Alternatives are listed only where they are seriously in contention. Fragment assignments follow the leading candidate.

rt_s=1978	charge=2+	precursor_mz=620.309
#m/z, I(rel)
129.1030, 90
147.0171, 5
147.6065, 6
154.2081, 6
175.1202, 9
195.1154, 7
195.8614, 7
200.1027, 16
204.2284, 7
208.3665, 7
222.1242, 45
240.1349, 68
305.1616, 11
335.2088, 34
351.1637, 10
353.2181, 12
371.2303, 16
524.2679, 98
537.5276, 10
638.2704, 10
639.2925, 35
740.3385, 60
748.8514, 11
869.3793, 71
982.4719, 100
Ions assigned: y1 +R 175.1202 | y4 +AMF 524.2679 | y5 +D 639.2925 | y6 +T 740.3385 | y7 +E 869.3793 | y8 +L 982.4719 | b3 +Q[Deamidated]KL 371.2303 | y2-NH3 305.1616 | b2-H2O 240.1349 | b3-H2O 353.2181
Interpretation: Q[Deamidated]KLETDAMFR (0.99)
Bonds covered: 6 of 9
Taxon: Homo sapiens

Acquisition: Sample species: Homo sapiens. enzyme=trypsin. Method used for fragmentation: HCD.